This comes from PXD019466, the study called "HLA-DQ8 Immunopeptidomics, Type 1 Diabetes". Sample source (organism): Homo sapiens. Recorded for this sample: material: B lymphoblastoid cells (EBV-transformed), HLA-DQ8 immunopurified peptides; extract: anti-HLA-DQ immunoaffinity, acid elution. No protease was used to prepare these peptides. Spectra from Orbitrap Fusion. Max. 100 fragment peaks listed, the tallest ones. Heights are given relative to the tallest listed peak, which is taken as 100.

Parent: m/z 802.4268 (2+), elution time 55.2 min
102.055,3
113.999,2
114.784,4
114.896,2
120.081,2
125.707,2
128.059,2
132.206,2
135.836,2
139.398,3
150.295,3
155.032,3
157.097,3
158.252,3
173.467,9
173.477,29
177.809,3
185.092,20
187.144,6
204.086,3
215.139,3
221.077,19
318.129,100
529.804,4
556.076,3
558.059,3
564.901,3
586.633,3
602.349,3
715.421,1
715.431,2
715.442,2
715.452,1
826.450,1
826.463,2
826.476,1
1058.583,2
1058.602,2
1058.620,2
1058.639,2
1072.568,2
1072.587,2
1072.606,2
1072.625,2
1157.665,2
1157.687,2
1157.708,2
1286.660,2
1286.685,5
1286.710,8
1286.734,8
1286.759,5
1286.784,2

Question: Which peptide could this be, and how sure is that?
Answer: TLTGKTITLEVEPSD
Est. probability: 0.99

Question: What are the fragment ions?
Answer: imm. E = 102.055, internal PS-28 = 157.097, internal PS = 185.092, a2 = 187.144, b2 = 215.139, y2 = 221.077, y3 = 318.129, b10^2+ = 529.804, b6 = 602.349, b7 = 715.431, b10 = 1058.602, b11 = 1157.687, b12 = 1286.710

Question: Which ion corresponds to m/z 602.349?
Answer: Identity of m/z 602.349: b6 - the first 6 residues (TLTGKT), charge 1+.